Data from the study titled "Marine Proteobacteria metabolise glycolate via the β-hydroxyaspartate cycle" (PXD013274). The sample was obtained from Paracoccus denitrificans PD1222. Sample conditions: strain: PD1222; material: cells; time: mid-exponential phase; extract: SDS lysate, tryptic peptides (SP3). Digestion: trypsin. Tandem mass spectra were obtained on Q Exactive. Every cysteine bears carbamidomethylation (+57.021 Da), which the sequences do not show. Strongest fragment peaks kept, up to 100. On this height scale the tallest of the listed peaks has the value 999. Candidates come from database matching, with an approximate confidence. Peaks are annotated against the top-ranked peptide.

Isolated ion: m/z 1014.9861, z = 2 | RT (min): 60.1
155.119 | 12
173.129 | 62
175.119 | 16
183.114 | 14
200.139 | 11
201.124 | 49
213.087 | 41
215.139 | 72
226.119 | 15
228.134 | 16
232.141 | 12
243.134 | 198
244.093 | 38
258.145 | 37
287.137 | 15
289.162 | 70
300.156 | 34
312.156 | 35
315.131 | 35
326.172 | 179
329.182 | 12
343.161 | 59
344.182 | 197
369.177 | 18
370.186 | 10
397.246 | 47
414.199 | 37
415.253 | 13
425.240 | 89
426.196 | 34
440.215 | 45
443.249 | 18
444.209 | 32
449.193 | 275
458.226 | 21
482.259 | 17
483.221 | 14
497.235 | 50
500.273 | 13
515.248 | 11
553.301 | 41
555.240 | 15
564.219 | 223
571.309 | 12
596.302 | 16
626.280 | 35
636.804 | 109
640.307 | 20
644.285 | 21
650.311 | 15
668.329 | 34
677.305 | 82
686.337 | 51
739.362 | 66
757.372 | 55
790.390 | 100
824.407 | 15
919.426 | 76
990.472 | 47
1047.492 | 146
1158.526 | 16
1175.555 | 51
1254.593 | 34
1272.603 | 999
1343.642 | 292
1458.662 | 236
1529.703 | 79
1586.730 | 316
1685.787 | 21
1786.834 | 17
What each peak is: [(175.12, "y(1)"), (232.14, "y(2)"), (289.16, "y(3)"), (449.19, "y(4)"), (564.22, "y(5)"), (677.31, "y(6)"), (790.39, "y(7)"), (919.43, "y(8)"), (990.47, "y(9)"), (1047.49, "y(10)"), (1175.56, "y(11)"), (1272.60, "y(12)"), (636.80, "y(12) 2+"), (1343.64, "y(13)"), (1458.66, "y(14)"), (1529.70, "y(15)"), (1586.73, "y(16)"), (1685.79, "y(17)"), (1786.83, "y(18)"), (243.13, "b(2)"), (344.18, "b(3)"), (443.25, "b(4)"), (500.27, "b(5)"), (571.31, "b(6)"), (686.34, "b(7)"), (757.37, "b(8)"), (515.25, "y(10)-H2O 2+"), (1158.53, "y(11)-NH3"), (1254.59, "y(12)-H2O"), (326.17, "b(3)-H2O"), (425.24, "b(4)-H2O"), (482.26, "b(5)-H2O"), (553.30, "b(6)-H2O"), (668.33, "b(7)-H2O"), (739.36, "b(8)-H2O"), (215.14, "a(2)"), (415.25, "a(4)"), (173.13, "TV-CO internal"), (183.11, "TV-H2O internal"), (201.12, "TV internal"), (226.12, "PQ internal"), (228.13, "VGA internal"), (244.09, "GAD internal"), (258.15, "TVG internal"), (315.13, "GADA internal"), (329.18, "TVGA internal"), (343.16, "VGAD internal"), (483.22, "PQGAE internal"), (596.30, "PQGAEL internal")]
Top candidate: IETVGADAPQGAELIDCGGR
Confidence in the match: secure
Other candidates: none close
Modifications: only the fixed ones
Precursor error: -0.3 ppm
Share of listed intensity explained: 89%
Bond coverage: 18 of 19
Protein: Dihydroorotase (Pden_2554, A1B547)
Residues whose order the peaks leave open: I1-E2